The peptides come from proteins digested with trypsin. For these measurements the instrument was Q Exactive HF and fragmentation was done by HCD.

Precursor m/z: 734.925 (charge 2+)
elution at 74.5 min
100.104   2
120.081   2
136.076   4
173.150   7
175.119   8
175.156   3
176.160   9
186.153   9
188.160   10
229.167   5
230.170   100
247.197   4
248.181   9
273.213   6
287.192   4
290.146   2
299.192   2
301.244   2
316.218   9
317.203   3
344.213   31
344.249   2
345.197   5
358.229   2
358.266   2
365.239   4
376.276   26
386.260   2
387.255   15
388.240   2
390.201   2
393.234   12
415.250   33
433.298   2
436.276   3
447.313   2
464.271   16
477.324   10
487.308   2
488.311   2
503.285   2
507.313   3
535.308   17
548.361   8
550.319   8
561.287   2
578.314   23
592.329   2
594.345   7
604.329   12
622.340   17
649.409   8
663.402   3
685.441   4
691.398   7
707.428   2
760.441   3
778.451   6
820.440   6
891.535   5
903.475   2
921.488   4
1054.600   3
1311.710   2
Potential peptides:
- (tmt)-NAYIETATK(tmt) (almost certain, 99%)
Mods: a TMT 6/10/11-plex tag on the N-terminus and a TMT 6/10/11-plex tag on K9
Monoisotopic mass: 1467.8339 Da
Explained intensity: 60%
Precursor neutral mass: 1467.835 Da
What each peak is:
136.076,immonium Y
230.170,intact tag
316.218,a1
344.213,b1
358.266,y1-18
376.276,y1
387.255,a2
415.250,b2
477.324,y2
548.361,y3
550.319,a3
561.287,b3-17
578.314,b3
649.409,y4
663.402,a4
691.398,b4
760.441,y5-18
778.451,y5
820.440,b5
891.535,y6
903.475,b6-18
921.488,b6
1054.600,y7